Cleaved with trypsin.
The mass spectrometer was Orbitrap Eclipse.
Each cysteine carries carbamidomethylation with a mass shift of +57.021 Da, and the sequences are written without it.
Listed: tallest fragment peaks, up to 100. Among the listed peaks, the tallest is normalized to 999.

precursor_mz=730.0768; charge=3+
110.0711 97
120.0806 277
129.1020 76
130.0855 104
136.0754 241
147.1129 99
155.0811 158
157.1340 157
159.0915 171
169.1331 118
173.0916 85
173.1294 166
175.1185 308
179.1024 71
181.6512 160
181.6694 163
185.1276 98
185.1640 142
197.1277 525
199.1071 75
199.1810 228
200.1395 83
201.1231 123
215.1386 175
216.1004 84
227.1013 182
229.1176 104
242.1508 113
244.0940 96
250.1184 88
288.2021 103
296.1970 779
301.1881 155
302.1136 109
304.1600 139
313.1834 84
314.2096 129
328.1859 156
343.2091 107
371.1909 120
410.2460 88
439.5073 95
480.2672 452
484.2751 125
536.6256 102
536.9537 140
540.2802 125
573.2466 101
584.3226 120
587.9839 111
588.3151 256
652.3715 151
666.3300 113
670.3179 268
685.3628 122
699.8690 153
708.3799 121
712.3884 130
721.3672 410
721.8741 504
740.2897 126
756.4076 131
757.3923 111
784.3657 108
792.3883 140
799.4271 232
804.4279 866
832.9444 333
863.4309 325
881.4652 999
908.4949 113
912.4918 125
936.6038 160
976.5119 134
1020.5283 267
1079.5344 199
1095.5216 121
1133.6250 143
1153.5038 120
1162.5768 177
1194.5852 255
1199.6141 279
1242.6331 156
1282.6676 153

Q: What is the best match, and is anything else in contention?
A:
  ITVLPGPPTIYQSLLDHPAR | 99%

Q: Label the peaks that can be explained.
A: 110.0711 immonium H | 136.0754 immonium Y | 175.1185 y1 | 197.1277 b2-H2O | 215.1386 b2 | 296.1970 b3-H2O | 314.2096 b3 | 343.2091 y3 | 480.2672 y4 | 708.3799 y6 | 804.4279 y14^2 | 832.9444 y15^2 | 881.4652 y16^2 | 908.4949 y8 | 1199.6141 y10